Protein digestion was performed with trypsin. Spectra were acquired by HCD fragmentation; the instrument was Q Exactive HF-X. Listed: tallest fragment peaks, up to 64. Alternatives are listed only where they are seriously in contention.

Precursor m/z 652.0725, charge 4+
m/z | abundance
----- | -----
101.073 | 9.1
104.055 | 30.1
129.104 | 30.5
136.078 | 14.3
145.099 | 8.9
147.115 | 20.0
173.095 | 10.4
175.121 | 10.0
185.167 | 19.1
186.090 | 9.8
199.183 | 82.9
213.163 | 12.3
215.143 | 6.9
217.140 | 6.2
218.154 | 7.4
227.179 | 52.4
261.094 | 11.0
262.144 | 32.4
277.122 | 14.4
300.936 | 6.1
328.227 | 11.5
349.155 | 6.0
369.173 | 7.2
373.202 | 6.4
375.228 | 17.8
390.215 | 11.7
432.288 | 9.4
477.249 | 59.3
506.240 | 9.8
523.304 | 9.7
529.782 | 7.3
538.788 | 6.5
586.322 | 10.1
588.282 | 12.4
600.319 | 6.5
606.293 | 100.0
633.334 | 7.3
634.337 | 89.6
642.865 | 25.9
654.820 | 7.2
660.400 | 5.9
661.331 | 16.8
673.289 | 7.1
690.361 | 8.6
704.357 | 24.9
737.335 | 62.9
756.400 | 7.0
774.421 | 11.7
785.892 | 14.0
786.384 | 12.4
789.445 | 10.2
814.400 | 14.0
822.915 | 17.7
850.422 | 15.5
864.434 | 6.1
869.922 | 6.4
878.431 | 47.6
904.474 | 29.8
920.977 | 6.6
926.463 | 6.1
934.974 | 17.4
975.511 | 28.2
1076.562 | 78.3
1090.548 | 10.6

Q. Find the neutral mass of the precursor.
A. Taking the proton mass 1.00728 off the m/z and then multiplying by 4 gives 2604.261 Da.

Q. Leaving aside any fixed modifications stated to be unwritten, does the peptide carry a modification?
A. Modifications to report: none.

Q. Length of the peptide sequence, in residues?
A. The peptide has 23 residues.

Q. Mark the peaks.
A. y1 +R (175.12) | y3 +TN (390.22) | y4 +S (477.25) | y5 +E (606.29) | y6 +M (737.34) | y6++ (369.17) | y7 +L (850.42) | b6 (673.29) | b12++ (654.82) | b13++ +V (704.36) | b14++ +Y (785.89) | b15++ +G (814.40) | b16++ +Q (878.43) | b17++ +L (934.97) | y5-H2O (588.28) | b16-NH3++ (869.92) | b17-NH3++ (926.46) | int(YGQ) (349.16) | imm. Q (101.07) | imm. M (104.06) | imm. Y (136.08)

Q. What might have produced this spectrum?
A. DEKGENIQLSHGVYGQLMESTNR
ID confidence: near certain
Probable co-eluting peptide: LLTADEEVTLAK/2 at m/z 651.87, with y1 (147.12) | y2 (218.15) | b2 (227.18) | b3 (328.23) | y4 (432.29) | y6 (660.40) | y7 (789.45) | y8 (904.47) | y9 (975.51) | y10 (1076.56)